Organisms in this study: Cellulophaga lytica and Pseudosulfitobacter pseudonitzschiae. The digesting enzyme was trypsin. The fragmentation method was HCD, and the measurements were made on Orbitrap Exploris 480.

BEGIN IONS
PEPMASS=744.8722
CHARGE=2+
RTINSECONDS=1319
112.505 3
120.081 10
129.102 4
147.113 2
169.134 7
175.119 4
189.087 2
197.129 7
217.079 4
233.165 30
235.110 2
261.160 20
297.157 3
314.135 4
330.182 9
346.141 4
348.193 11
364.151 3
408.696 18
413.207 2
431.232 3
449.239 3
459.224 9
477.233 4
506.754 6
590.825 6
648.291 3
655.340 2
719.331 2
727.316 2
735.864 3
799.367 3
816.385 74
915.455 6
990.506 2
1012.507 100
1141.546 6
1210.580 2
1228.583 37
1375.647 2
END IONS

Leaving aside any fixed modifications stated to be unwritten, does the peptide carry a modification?
No reportable modification.

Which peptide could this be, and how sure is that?
IFSEPVPANETER
Chance of being right: 99%

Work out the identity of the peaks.
y1	175.119
y5	648.291
y6	719.331
y7	816.385
y7++	408.696
y8	915.455
y9	1012.507
y9++	506.754
y10	1141.546
y11	1228.583
y12	1375.647
b2	261.160
b3	348.193
b4	477.233
y7-NH3	799.367
y11-H2O	1210.580
b3-H2O	330.182
b4-H2O	459.224
b6-H2O	655.340
a2	233.165
a4	449.239
precursor-H2O++	735.864
int PV-CO	169.134
int PV	197.129
int FS	235.110
int SEP	314.135
int FSE-H2O	346.141
int FSE	364.151
imm(F)	120.081

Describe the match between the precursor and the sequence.
The calculated value is m/z 744.8701, and the resulting error is +2.8 ppm.

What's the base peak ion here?
At m/z 1012.507: y9, corresponding to the last 9 residues (PVPANETER), charge 1+.

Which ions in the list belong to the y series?
y1, y5, y6, y7, y8, y9, y10, y11 and y12.